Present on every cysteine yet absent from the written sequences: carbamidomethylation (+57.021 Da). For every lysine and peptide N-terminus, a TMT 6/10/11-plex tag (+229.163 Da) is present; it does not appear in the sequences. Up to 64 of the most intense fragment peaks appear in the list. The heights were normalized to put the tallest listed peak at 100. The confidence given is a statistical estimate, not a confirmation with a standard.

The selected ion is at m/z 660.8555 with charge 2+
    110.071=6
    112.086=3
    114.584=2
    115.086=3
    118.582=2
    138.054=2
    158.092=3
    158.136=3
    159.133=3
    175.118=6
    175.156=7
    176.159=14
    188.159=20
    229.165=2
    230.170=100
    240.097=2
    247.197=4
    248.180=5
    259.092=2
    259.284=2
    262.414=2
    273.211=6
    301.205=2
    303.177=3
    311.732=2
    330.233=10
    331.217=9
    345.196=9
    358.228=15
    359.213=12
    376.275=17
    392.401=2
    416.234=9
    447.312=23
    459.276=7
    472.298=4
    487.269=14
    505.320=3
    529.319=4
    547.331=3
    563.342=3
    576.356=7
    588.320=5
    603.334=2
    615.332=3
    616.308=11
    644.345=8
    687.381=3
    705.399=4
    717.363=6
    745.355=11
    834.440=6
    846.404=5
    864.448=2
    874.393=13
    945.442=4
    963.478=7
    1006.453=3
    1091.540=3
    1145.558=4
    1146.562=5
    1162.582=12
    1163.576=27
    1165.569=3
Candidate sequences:
1. QEEEEAK [98%]
Backbone bonds with an ion: 6 of 6; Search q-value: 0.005; Organism: Homo sapiens; Order taken from the database: none
Fragment annotation: 230.170 -> whole tag, 330.233 -> a(1), 358.228 -> b(1), 376.275 -> y(1), 447.312 -> y(2), 459.276 -> a(2), 487.269 -> b(2), 576.356 -> y(3), 588.320 -> a(3), 616.308 -> b(3), 687.381 -> y(4)-H2O, 705.399 -> y(4), 717.363 -> a(4), 745.355 -> b(4), 834.440 -> y(5), 846.404 -> a(5), 874.393 -> b(5), 945.442 -> b(6), 963.478 -> y(6)

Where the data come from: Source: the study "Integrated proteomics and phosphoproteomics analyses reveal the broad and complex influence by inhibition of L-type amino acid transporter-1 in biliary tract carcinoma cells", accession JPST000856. Sample species: Homo sapiens. Sample conditions: strain: KKU-213; material: biliary tract cancer cells; extract: whole proteome. Digest: trypsin. The mass spectrometer used for acquisition was Q Exactive.